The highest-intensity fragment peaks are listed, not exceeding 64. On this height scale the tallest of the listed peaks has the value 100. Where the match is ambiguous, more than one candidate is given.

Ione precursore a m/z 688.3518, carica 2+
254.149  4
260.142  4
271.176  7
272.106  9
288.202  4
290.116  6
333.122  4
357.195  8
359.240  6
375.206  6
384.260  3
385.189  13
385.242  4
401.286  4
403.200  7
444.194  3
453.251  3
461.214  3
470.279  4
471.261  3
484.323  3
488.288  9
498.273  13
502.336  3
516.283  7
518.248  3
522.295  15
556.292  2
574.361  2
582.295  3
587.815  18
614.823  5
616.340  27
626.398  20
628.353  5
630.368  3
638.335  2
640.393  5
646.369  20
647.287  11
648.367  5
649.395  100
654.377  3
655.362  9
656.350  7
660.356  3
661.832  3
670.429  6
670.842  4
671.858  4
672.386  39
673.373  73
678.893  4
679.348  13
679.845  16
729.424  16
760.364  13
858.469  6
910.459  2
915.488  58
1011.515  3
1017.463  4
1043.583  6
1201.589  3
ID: SNMKGEIGAEAIR
Posterior probability: 99%
Competing matches: none
Mods: none
Formula: C56H98N18O20S
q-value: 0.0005
Measured neutral mass: 1374.689 Da
Marked peaks:
254.149  4 [none]
260.142  4 [none]
271.176  7 [y2-NH3]
272.106  9 [none]
288.202  4 [y2]
290.116  6 [none]
333.122  4 [b3]
357.195  8 [none]
359.240  6 [y3]
375.206  6 [none]
384.260  3 [none]
385.189  13 [none]
385.242  4 [none]
401.286  4 [none]
403.200  7 [none]
444.194  3 [b4-NH3]
453.251  3 [none]
461.214  3 [b4]
470.279  4 [none]
471.261  3 [none]
484.323  3 [none]
488.288  9 [none]
498.273  13 [none]
502.336  3 [none]
516.283  7 [none]
518.248  3 [none]
522.295  15 [y10++]
556.292  2 [none]
574.361  2 [none]
582.295  3 [none]
587.815  18 [y11++]
614.823  5 [none]
616.340  27 [y6]
626.398  20 [none]
628.353  5 [none]
630.368  3 [none]
638.335  2 [none]
640.393  5 [none]
646.369  20 [none]
647.287  11 [none]
648.367  5 [none]
649.395  100 [none]
654.377  3 [none]
655.362  9 [none]
656.350  7 [none]
660.356  3 [none]
661.832  3 [none]
670.429  6 [none]
670.842  4 [none]
671.858  4 [none]
672.386  39 [none]
673.373  73 [none]
678.893  4 [none]
679.348  13 [precursor-H2O++]
679.845  16 [precursor-NH3++]
729.424  16 [y7]
760.364  13 [b7]
858.469  6 [y8]
910.459  2 [none]
915.488  58 [y9]
1011.515  3 [none]
1017.463  4 [b10]
1043.583  6 [y10]
1201.589  3 [b12]

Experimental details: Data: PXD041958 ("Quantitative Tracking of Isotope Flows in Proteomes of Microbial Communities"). Experimental condition: organism: acid mine drainage microbial community; material: biofilm; time: time point 0; setting: laboratory bioreactor, 40 °C, aerobic. The proteins had been digested by trypsin. Which instrument and fragmentation? LTQ Orbitrap Velos and CID.